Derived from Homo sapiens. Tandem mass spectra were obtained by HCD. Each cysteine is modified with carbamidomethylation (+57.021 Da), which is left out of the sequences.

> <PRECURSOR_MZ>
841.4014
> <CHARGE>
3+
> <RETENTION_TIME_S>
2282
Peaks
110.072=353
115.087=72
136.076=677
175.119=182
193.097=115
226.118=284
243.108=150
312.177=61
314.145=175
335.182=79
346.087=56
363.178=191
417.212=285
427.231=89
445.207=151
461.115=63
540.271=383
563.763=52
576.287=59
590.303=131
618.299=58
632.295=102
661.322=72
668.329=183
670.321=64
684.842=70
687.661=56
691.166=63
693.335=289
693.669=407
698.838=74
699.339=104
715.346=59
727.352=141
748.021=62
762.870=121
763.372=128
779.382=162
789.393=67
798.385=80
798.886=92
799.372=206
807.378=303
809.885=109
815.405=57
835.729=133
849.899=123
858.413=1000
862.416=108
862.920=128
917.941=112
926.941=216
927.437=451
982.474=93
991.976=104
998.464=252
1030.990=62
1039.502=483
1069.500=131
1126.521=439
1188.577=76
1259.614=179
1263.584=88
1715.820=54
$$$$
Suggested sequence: [Gln->pyro-Glu]-QLGYPQHPGLNAHGAAQMQPMHR
ID confidence: high, 99%
Mods: cyclisation to pyroglutamate on the N-terminus
Molecular formula: C109H164N36O30S2
Share of listed intensity explained: 78%
Protein: Transcription factor SOX-2 (SOX2, P48431)
Taxon: Homo sapiens
Observed mass: 2521.182 Da
Stretches of unproven order: Q1-Y4, P5-Q6, G9-N11, P20-M21
Annotation:
imm H 110.07
imm Y 136.08
y1 175.12
internal-PQ 226.12
y2 312.18
internal-PQH 363.18
a4 417.21
b4 445.21
y4 540.27
y10^2 563.76
internal-PGLNAH 590.30
y11^2 632.30
y5 668.33
b6 670.32
b13^2 698.84
b13^2 M+1 699.34
b14^2 727.35
b15^2 762.87
b15^2 M+1 763.37
a7 779.38
b16^2 798.39
b16^2 M+1 798.89
y6 799.37
b7 807.38
y15^2 809.89
precursor-17^3 835.73
y16-17^2 849.90
y16^2 858.41
b17^2 862.42
b17^2 M+1 862.92
y17^2 926.94
y17^2 M+1 927.44
y8 998.46
y19-17^2 1030.99
y19^2 1039.50
y9 1069.50
y10 1126.52
b11 1188.58
b12 1259.61
y11 1263.58
y16 1715.82